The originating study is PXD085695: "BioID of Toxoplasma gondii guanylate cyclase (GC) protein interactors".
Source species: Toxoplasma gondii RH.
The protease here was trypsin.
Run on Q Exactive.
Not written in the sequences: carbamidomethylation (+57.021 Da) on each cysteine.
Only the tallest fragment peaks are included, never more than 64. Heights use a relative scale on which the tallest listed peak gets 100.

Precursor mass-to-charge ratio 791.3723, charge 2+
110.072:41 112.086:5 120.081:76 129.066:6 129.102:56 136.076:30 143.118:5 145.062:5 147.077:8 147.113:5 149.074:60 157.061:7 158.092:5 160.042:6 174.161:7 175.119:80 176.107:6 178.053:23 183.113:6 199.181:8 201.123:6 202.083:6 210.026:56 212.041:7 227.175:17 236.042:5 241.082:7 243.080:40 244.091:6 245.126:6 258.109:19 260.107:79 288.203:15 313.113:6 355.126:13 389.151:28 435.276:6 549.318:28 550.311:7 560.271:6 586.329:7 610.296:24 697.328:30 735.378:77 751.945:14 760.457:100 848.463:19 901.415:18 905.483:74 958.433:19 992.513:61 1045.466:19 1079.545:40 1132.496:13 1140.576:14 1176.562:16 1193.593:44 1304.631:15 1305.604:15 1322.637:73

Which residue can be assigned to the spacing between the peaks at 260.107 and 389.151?
Gap: 129.044 | Match: glutamate (E) | Residue mass: 129.043

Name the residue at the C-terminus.
That is arginine (R).

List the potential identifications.
MQENSSGLGENFIR
ID confidence: almost certain

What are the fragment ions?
[(112.086, "imm R-NH3"), (120.081, "imm F"), (145.062, "internal-SG"), (158.092, "y1-NH3"), (175.119, "y1"), (202.083, "internal-NS"), (243.080, "b2-NH3"), (258.109, "internal-QE"), (260.107, "b2"), (288.203, "y2"), (389.151, "b3"), (435.276, "y3"), (549.318, "y4"), (735.378, "y6"), (848.463, "y7"), (905.483, "y8"), (992.513, "y9"), (1079.545, "y10"), (1176.562, "y11-NH3"), (1193.593, "y11"), (1304.631, "y12-H2O"), (1305.604, "y12-NH3"), (1322.637, "y12")]

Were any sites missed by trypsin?
No missed sites.

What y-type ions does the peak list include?
y1, y2, y3, y4, y6, y7, y8, y9, y10, y11 and y12.

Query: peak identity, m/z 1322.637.
Peak at m/z 1322.637, assigned y12: the last 12 residues (ENSSGLGENFIR), charge 1+.